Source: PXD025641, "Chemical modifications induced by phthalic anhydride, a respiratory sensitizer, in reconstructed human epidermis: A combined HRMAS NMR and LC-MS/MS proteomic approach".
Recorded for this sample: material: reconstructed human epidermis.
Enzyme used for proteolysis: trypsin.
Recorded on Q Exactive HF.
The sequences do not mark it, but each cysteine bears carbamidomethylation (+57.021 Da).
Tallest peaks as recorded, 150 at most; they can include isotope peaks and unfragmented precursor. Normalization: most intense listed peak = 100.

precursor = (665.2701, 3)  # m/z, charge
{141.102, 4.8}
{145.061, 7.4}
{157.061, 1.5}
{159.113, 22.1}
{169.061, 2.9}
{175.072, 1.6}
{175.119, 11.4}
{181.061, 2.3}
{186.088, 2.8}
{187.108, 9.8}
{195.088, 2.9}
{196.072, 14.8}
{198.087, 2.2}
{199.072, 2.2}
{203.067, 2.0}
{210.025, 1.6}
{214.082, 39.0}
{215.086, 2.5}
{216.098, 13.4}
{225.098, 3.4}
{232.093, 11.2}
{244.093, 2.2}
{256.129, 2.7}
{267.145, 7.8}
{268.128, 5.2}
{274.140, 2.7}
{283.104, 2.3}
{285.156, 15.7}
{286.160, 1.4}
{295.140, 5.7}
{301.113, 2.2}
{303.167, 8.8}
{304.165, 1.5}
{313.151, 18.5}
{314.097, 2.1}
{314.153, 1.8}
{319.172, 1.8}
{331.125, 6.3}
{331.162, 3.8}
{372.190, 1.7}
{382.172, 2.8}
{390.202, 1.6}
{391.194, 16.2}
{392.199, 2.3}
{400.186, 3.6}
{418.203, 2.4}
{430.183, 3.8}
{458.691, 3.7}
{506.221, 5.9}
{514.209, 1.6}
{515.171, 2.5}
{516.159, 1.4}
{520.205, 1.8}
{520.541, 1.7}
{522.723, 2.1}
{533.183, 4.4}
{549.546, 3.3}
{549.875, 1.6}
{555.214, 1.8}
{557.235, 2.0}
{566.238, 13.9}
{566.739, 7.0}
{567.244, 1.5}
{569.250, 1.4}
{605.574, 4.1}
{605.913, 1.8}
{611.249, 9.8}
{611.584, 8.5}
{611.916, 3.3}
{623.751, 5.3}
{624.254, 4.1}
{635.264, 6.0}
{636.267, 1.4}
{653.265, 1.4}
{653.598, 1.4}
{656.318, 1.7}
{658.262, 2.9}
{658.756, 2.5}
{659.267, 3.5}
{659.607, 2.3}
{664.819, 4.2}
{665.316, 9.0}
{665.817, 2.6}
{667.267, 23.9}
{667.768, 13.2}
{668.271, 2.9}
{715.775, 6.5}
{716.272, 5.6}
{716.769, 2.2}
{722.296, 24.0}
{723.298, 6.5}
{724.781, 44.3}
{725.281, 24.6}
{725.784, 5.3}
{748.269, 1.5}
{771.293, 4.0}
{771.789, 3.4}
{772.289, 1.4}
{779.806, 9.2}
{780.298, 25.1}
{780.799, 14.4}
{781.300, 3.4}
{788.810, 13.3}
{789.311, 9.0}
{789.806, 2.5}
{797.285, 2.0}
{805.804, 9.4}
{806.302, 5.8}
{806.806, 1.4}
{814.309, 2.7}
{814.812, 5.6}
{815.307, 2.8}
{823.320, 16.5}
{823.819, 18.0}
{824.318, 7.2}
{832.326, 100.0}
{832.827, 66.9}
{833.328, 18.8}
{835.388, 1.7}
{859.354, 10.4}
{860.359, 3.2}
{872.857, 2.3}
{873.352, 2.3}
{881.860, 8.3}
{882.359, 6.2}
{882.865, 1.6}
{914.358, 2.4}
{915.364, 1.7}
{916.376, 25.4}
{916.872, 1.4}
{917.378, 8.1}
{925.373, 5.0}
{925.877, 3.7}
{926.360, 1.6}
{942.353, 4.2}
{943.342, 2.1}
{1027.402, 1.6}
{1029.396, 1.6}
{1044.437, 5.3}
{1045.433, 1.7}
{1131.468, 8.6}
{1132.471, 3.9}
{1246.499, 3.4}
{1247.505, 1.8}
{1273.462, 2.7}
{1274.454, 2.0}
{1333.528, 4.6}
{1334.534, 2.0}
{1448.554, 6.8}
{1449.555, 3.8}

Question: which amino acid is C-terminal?
R (arginine).

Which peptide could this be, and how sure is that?
GSSVSQDSDSQGHSEDSER (prob. 99%)

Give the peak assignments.
145.06 -> b2, 157.06 -> internal SS-H2O, 159.11 -> internal SV-CO, 175.07 -> internal SS, 175.12 -> y1, 186.09 -> internal QG, 187.11 -> internal SV, 195.09 -> internal GH, 198.09 -> internal SQ-H2O, 203.07 -> internal DS, 214.08 -> b3-H2O, 215.09 -> b3-H2O iso1, 216.10 -> internal SQ, 225.10 -> internal HS, 232.09 -> b3, 244.09 -> internal QD, 256.13 -> internal SSV-H2O, 274.14 -> internal SSV, 303.17 -> a4, 304.17 -> y2, 313.15 -> b4-H2O, 314.15 -> b4-H2O iso1, 331.13 -> internal SQD, 331.16 -> b4, 391.19 -> y3, 392.20 -> y3 iso1, 400.19 -> b5-H2O, 430.18 -> y7 2+, 458.69 -> y8 2+, 506.22 -> y4, 514.21 -> y9-NH3 2+, 522.72 -> y9 2+, 557.24 -> y10-H2O 2+, 566.24 -> y10 2+, 566.74 -> y10 2+ iso1, 567.24 -> y10 2+ iso2, 623.75 -> y11 2+, 624.25 -> y11 2+ iso1, 635.26 -> y5, 636.27 -> y5 iso1, 658.26 -> y12-H2O 2+, 659.27 -> precursor-H2O 3+, 659.61 -> precursor-H2O 3+ iso1, 667.27 -> y12 2+, 667.77 -> y12 2+ iso1, 668.27 -> y12 2+ iso2, 715.78 -> y13-H2O 2+, 716.27 -> y13-H2O 2+ iso1, 716.77 -> y13-H2O 2+ iso2, 722.30 -> y6, 723.30 -> y6 iso1, 724.78 -> y13 2+, 725.28 -> y13 2+ iso1, 725.78 -> y13 2+ iso2, 779.81 -> y14-H2O 2+, 780.30 -> y14-NH3 2+, 780.80 -> y14-NH3 2+ iso1, 781.30 -> y14-NH3 2+ iso2, 788.81 -> y14 2+, 789.31 -> y14 2+ iso1, 789.81 -> y14 2+ iso2, 823.32 -> y15-H2O 2+, 823.82 -> y15-H2O 2+ iso1, 824.32 -> y15-H2O 2+ iso2, 832.33 -> y15 2+, 832.83 -> y15 2+ iso1, 833.33 -> y15 2+ iso2, 859.35 -> y7, 860.36 -> y7 iso1, 872.86 -> y16-H2O 2+, 873.35 -> y16-H2O 2+ iso1, 881.86 -> y16 2+, 882.36 -> y16 2+ iso1, 882.87 -> y16 2+ iso2, 916.38 -> y8, 917.38 -> y8 iso1, 925.37 -> y17 2+, 925.88 -> y17 2+ iso1, 1027.40 -> y9-NH3, 1044.44 -> y9, 1045.43 -> y9 iso1, 1131.47 -> y10, 1132.47 -> y10 iso1, 1246.50 -> y11, 1247.51 -> y11 iso1, 1333.53 -> y12, 1334.53 -> y12 iso1, 1448.55 -> y13, 1449.56 -> y13 iso1

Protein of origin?
Filaggrin (FLG, P20930), residues 618 to 636.

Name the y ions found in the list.
y1, y2, y3, y4, y5, y6, y7, y8, y9, y10, y11, y12, y13, y14, y15, y16 and y17.

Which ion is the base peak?
The ion y15 2+ accounts for m/z 832.326: the last 15 residues (SQDSDSQGHSEDSER), charge 2+.

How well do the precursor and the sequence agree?
The calculated value is m/z 665.2704, and the resulting error is -0.4 ppm.